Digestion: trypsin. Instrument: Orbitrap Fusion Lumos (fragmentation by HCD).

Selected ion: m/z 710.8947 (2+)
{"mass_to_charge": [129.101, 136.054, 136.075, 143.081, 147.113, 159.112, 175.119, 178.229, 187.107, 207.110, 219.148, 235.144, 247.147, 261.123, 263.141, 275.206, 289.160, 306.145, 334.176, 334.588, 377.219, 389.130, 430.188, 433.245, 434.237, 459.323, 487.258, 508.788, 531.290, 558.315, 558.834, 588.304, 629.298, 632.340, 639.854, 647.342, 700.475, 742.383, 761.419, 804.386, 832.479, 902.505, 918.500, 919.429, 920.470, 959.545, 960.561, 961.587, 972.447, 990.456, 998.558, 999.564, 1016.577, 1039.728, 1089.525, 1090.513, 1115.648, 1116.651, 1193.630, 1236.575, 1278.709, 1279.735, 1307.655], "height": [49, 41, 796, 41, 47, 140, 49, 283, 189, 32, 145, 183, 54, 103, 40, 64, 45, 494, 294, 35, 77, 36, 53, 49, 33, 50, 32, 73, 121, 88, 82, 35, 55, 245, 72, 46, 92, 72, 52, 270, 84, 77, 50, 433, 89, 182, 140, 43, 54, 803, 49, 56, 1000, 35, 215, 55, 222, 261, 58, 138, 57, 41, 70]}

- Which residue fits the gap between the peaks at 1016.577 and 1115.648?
  Spacing 99.071 -> valine (V), residue mass 99.068.

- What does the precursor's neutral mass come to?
  1419.775 Da, the result of (m/z minus 1.00728) times 2.

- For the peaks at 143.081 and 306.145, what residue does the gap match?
  Taking the difference yields 163.064, in agreement with tyrosine (Y), residue mass 163.063.

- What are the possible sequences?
  AAYVGGSDLQALKK
Confidence: confident

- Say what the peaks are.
  y1 147.11 | y2 275.21 | y4 459.32 | y6 700.48 | y9 959.55 | y10 1016.58 | y10²⁺ 508.79 | y11 1115.65 | y11²⁺ 558.32 | y12 1278.71 | y12²⁺ 639.85 | b2 143.08 | b3 306.15 | y1-H2O 129.10 | y10-H2O 998.56 | y10-NH3 999.56 | int. AYV 334.18 | imm. Y 136.08 | y11 13C 1116.65